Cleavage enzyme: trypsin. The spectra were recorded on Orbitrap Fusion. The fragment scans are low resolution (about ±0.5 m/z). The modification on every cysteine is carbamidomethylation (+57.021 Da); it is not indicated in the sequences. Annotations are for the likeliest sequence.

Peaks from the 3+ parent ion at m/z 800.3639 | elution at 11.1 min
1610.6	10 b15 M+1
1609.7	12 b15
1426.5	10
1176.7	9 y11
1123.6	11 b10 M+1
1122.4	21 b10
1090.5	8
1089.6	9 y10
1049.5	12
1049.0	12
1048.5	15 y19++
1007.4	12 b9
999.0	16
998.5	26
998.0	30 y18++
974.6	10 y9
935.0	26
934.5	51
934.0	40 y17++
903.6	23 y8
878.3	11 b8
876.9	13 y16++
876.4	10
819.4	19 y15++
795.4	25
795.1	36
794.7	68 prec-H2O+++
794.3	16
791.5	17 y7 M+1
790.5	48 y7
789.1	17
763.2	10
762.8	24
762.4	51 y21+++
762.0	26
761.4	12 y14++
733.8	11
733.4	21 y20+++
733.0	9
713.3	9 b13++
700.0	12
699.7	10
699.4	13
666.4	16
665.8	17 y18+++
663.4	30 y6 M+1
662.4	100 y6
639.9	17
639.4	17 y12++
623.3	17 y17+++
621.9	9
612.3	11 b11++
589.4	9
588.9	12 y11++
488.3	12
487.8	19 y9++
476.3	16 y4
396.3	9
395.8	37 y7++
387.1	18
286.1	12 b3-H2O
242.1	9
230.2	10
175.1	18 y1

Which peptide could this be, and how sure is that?
DSTTKDDDEDTSDALKGESTIR (prob. 0.99)